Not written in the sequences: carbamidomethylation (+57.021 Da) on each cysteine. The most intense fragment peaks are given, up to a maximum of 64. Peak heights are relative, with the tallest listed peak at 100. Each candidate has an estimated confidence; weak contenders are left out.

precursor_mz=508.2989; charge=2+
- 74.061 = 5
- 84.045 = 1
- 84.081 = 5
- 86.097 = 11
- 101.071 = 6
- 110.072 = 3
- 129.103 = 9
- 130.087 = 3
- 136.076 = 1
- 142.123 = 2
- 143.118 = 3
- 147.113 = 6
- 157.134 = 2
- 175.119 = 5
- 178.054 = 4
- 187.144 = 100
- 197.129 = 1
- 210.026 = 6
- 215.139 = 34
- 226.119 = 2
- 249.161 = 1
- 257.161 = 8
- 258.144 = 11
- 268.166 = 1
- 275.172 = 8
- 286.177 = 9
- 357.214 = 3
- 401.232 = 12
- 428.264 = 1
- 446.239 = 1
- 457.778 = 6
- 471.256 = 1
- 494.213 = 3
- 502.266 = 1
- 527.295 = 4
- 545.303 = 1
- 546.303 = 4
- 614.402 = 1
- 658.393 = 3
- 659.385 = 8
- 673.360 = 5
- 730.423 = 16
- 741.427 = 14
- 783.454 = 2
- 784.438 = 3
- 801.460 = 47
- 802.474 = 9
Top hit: TLAAIRDQK
Confidence: near certain, 99%
Mods: none | Mass error: +1.0 ppm | Bonds covered: 7 of 8 | Source protein: Large ribosomal subunit protein uL10 (rplJ, Q9HWC7) | Species: Pseudomonas aeruginosa | Observed mass: 1014.583 Da | Order not shown by the fragments: R6-D7
Annotation:
- 74.061 = 5 a1
- 84.045 = 1 imm(Q-NH3)
- 84.081 = 5 imm(K-NH3)
- 86.097 = 11 imm(L/I)
- 101.071 = 6 imm(Q)
- 110.072 = 3 unassigned
- 129.103 = 9 y1-H2O
- 130.087 = 3 y1-NH3
- 136.076 = 1 unassigned
- 142.123 = 2 unassigned
- 143.118 = 3 unassigned
- 147.113 = 6 y1
- 157.134 = 2 unassigned
- 175.119 = 5 unassigned
- 178.054 = 4 unassigned
- 187.144 = 100 a2
- 197.129 = 1 b2-H2O
- 210.026 = 6 unassigned
- 215.139 = 34 b2
- 226.119 = 2 unassigned
- 249.161 = 1 unassigned
- 257.161 = 8 y2-H2O
- 258.144 = 11 y2-NH3
- 268.166 = 1 b3-H2O
- 275.172 = 8 y2
- 286.177 = 9 b3
- 357.214 = 3 b4
- 401.232 = 12 y7^2+
- 428.264 = 1 unassigned
- 446.239 = 1 unassigned
- 457.778 = 6 y8^2+
- 471.256 = 1 unassigned
- 494.213 = 3 unassigned
- 502.266 = 1 unassigned
- 527.295 = 4 unassigned
- 545.303 = 1 unassigned
- 546.303 = 4 y4
- 614.402 = 1 unassigned
- 658.393 = 3 unassigned
- 659.385 = 8 y5
- 673.360 = 5 unassigned
- 730.423 = 16 y6
- 741.427 = 14 b7
- 783.454 = 2 y7-H2O
- 784.438 = 3 y7-NH3
- 801.460 = 47 y7
- 802.474 = 9 unassigned

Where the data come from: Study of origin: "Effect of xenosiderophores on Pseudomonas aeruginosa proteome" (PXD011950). Sample source (organism): Pseudomonas aeruginosa PAO1. Conditions of this sample: strain: PAO1; material: cell lysate; medium: iron-starvation medium. Enzyme: trypsin. Acquired on Q Exactive.